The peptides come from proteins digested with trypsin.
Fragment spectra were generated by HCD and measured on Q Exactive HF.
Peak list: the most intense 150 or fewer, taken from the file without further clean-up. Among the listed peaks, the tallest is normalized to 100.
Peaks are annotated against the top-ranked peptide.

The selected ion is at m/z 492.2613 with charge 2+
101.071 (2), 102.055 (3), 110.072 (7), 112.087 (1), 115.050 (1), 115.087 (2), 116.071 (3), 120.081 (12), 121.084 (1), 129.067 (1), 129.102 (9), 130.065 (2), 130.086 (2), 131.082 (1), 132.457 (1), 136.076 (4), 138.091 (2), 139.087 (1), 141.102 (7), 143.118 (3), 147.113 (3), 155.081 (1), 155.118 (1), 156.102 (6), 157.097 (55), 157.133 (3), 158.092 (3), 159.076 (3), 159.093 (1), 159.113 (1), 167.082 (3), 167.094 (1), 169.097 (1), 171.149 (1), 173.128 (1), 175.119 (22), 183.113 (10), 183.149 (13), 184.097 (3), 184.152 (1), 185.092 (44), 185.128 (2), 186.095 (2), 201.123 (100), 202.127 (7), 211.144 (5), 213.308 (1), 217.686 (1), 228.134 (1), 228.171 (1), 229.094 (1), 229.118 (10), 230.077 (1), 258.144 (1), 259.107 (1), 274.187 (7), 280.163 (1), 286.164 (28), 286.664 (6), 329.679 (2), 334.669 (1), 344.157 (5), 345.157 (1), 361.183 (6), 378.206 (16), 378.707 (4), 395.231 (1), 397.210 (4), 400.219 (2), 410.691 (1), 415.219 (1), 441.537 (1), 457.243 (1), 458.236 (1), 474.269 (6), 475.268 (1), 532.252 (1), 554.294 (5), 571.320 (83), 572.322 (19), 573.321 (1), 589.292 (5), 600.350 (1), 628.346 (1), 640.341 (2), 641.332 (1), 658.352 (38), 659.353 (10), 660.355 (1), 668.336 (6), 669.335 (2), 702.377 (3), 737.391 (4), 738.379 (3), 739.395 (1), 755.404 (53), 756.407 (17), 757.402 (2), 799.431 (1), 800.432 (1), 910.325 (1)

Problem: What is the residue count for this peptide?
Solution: The peptide is 8 residues long.

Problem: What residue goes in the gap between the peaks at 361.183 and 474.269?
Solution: The spacing comes out at 113.086. That corresponds to leucine or isoleucine (L/I), residue mass 113.084.

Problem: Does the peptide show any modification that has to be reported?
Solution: The answer is yes: carbamidomethylation on E7.

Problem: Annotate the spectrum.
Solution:
y1 +R: 175.119
y2 +E[Carbamidomethyl]: 361.183
y3 +I: 474.269
y4 +P: 571.320
y4^2: 286.164
y5 +S: 658.352
y5^2: 329.679
y6 +P: 755.404
y6^2: 378.206
b2 +DL: 229.118
y1-NH3: 158.092
y2-NH3: 344.157
y3-NH3: 457.243
y4-NH3: 554.294
y5-H2O: 640.341
y5-NH3: 641.332
y6-H2O: 737.391
y6-NH3: 738.379
a2: 201.123
internal-PS-CO: 157.097
internal-PS-H2O: 167.082
internal-LP-CO: 183.149
internal-PS: 185.092
internal-LP: 211.144
internal-LPSP: 395.231
internal-PIE[Carbamidomethyl]: 397.210
imm. R-NH3: 112.087
internal-LP-CO 13C: 184.152
internal-PS 13C: 186.095
a2 13C: 202.127
y4^2 13C: 286.664
y2-NH3 13C: 345.157
y6^2 13C: 378.707
y3 13C: 475.268
y4 13C: 572.322
y4 13C2: 573.321
y5 13C: 659.353
y5 13C2: 660.355
y6 13C: 756.407

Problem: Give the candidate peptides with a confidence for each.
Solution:
#1 DLPSPIE[Carbamidomethyl]R 90%